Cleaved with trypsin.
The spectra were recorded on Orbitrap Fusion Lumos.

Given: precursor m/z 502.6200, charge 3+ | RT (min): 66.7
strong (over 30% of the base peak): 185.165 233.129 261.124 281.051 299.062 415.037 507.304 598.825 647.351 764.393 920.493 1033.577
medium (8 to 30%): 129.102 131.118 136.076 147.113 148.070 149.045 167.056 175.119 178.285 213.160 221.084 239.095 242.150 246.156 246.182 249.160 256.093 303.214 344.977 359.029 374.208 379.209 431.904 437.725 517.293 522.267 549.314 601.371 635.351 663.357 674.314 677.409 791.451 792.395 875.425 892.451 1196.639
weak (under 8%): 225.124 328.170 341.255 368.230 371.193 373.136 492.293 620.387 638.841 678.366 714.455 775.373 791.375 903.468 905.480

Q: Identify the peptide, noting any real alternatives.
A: VLPYLENGIGFRK
How sure: 99%

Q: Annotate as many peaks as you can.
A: a2 (185.165), y4 (507.304), y11²⁺ (647.351), y9 (1033.577), y10²⁺ (598.825), y8 (920.493), y9²⁺ (517.293), y11³⁺ (431.904), b2 (213.160), y7 (791.451), y2 (303.214), internal LPY (374.208), immonium Y (136.076), y6 (677.409), y1 (147.113), y10 (1196.639), y1-H2O (129.102), internal PYLENG (674.314), y11-NH3²⁺ (638.841), y5 (620.387), y8-NH3 (903.468)